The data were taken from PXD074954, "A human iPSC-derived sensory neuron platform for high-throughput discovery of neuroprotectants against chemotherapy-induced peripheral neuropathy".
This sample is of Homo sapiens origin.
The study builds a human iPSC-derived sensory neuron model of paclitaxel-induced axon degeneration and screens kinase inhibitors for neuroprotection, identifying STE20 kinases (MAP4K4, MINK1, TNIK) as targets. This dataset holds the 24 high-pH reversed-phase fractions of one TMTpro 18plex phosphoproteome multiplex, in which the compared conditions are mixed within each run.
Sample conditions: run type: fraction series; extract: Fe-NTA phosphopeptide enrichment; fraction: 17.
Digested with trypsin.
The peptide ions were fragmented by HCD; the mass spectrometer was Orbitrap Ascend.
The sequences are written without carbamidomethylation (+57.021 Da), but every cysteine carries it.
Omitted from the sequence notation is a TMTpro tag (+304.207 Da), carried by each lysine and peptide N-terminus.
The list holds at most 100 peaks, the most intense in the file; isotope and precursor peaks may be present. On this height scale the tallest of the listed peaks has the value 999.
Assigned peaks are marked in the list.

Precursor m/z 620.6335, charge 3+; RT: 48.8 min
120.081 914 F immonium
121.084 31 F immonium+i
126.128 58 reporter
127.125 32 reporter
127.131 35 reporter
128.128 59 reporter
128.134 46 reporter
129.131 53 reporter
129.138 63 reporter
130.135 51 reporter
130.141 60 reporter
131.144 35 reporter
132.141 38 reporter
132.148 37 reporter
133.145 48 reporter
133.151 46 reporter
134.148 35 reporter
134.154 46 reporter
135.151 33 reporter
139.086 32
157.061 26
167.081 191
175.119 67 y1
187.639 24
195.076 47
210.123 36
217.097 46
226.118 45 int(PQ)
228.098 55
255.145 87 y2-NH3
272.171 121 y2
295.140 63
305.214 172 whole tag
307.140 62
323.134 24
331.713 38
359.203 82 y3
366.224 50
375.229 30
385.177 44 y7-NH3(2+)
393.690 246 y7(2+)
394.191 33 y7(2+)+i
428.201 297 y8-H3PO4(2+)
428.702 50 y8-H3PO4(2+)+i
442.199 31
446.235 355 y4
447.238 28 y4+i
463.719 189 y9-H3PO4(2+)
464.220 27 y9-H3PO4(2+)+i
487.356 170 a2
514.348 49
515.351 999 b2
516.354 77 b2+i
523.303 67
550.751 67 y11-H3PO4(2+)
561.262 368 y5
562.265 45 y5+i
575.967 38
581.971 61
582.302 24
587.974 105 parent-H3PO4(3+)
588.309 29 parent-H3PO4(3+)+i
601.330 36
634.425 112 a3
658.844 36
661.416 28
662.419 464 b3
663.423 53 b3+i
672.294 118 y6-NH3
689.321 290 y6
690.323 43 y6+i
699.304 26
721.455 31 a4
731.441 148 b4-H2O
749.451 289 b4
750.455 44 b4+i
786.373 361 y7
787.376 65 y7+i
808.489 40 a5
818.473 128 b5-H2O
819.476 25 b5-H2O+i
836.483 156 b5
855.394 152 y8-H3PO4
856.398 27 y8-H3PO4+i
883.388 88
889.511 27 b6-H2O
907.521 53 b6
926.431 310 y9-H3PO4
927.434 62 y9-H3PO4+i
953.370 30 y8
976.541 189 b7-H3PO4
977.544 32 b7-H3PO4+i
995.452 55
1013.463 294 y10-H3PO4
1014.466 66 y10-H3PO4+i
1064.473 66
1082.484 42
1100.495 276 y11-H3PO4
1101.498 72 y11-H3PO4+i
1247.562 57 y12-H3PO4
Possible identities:
#1 PLFSSAS[Phospho]PQDSSPR (0.99)
Molecular formula: C71[13C]7H124N19[15N]2O29P
Calculated mass: 1858.8787 Da
Error: -0.0 ppm
Explained intensity: 87%
Backbone bonds with an ion: 12 of 13
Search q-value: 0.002
Observed mass: 1858.879 Da